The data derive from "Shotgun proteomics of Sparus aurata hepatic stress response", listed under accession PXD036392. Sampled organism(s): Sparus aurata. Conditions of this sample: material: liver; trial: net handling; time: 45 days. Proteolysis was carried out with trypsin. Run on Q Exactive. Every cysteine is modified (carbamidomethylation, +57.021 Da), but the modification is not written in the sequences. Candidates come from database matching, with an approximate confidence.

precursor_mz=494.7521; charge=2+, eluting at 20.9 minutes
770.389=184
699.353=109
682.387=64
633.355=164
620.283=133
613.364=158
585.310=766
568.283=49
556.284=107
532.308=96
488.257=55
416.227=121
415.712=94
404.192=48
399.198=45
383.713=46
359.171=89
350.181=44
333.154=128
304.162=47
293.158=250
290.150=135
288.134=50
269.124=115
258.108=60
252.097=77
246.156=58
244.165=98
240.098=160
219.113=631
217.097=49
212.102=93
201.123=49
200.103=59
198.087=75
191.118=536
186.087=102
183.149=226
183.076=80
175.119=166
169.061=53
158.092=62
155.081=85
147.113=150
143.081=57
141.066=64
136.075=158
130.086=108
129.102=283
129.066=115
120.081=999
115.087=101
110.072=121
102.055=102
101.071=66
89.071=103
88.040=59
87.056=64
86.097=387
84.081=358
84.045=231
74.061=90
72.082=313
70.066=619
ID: FAANPNQAR (confidence 99%)
Mods: none
Formula: C42H65N15O13
From protein: ELAV-like protein (ELAVL1, A0A671TZX1)
Taxon: Sparus aurata
Fragment ions:
175.119 → y1
246.156 → y2
488.257 → y4
585.310 → y5
293.158 → y5 2+
699.353 → y6
350.181 → y6 2+
770.389 → y7
219.113 → b2
290.150 → b3
404.192 → b4
158.092 → y1-NH3
568.283 → y5-NH3
191.118 → a2
115.087 → int(AA-CO)
143.081 → int(AA)
186.087 → int(AN)
200.103 → int(QA)
212.102 → int(NP)
70.066 → P immonium
84.045 → Q-NH3 immonium
87.056 → N immonium
101.071 → Q immonium
120.081 → F immonium